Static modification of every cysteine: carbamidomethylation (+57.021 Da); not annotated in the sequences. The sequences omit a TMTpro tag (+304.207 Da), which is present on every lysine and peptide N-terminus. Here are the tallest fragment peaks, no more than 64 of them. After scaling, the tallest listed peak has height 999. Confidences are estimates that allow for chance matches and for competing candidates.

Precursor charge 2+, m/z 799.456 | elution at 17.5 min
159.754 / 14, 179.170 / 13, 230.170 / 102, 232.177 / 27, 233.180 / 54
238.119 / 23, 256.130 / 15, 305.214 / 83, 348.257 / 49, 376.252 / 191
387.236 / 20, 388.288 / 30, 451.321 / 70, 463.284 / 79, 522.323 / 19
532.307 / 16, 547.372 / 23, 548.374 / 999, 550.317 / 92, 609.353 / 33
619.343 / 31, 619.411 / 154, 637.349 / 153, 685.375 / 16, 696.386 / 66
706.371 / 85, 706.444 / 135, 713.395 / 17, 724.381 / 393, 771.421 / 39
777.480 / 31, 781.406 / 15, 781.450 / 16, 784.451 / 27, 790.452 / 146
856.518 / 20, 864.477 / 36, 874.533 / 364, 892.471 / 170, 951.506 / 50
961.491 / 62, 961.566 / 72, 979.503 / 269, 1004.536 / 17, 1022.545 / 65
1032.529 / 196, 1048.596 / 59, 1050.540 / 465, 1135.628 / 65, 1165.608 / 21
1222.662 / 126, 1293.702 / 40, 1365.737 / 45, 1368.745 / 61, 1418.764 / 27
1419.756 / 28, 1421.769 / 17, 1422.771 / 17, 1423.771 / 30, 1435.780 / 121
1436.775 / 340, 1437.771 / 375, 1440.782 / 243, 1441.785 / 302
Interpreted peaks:
y1 +K: 451.321
y2 +P: 548.374
y3 +A: 619.411
y4 +S: 706.444
y5 +A: 777.480
y6 +P: 874.533
y7 +S: 961.566
y8 +S: 1048.596
y9 +S: 1135.628
y10 +S: 1222.662
b1 +A: 376.252
b2 +S: 463.284
b3 +S: 550.317
b4 +S: 637.349
b5 +S: 724.381
b7 +PA: 892.471
b8 +S: 979.503
b9 +A: 1050.540
y6-H2O: 856.518
b3-H2O: 532.307
b4-H2O: 619.343
b5-H2O: 706.371
b8-H2O: 961.491
b9-H2O: 1032.529
a1: 348.257
a3: 522.323
a4: 609.353
a5: 696.386
a7: 864.477
a8: 951.506
a9: 1022.545
precursor-H2O++: 790.452
int(SPA-H2O): 238.119
int(SPA): 256.130
intact tag: 305.214
Suggested sequence: ASSSSPASAPK
Reliability: 99%
Theoretical neutral mass: 1596.8968 Da; Intensity explained: 70%; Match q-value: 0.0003; Protein: Neural cell adhesion molecule 1 (Ncam1, P13595); Species: Mus musculus; Cleavage: one end was not made by the enzyme

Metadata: Material from Mus musculus was analysed. Conditions of this sample: extract: streptavidin-enriched biotinylated proteins; fraction: fraction 6. Enzyme used for proteolysis: trypsin. Frag. method: HCD.